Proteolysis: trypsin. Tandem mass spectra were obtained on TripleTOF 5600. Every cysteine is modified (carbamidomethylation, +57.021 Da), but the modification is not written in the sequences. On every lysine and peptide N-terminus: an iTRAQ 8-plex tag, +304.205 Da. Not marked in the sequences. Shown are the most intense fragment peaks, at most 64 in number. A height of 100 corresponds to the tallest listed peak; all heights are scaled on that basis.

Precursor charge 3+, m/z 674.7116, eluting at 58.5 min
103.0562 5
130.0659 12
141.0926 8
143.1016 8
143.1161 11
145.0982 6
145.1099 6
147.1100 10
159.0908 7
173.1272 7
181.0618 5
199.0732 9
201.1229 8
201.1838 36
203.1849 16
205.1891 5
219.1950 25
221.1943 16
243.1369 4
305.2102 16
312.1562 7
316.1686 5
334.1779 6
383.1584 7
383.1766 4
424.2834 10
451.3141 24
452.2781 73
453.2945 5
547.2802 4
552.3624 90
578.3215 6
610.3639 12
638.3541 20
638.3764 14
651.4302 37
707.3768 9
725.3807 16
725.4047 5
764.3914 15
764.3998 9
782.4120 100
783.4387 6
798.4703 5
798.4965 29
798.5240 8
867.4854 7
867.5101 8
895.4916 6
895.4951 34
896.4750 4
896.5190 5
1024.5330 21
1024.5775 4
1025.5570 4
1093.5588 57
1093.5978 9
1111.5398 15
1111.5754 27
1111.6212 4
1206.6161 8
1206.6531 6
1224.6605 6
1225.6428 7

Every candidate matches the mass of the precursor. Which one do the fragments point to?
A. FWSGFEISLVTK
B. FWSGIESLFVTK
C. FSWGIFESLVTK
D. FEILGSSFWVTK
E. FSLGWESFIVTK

Best fit: B
Matches among the b and y ions: 7 for A, 12 for B, 7 for C, 4 for D and 7 for E.

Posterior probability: 99%
Fragment ions: 451.3141 -> y1, 552.3624 -> y2, 651.4302 -> y3, 798.4965 -> y4, 452.2781 -> b1, 638.3541 -> b2, 725.3807 -> b3, 782.4120 -> b4, 895.4951 -> b5, 1024.5330 -> b6, 1111.5754 -> b7, 1224.6605 -> b8, 707.3768 -> b3-H2O, 764.3998 -> b4-H2O, 1093.5588 -> b7-H2O, 1206.6531 -> b8-H2O, 424.2834 -> a1, 610.3639 -> a2, 173.1272 -> internal-SL-CO, 201.1229 -> internal-SL, 159.0908 -> Imm-W, 305.2102 -> cleaved tag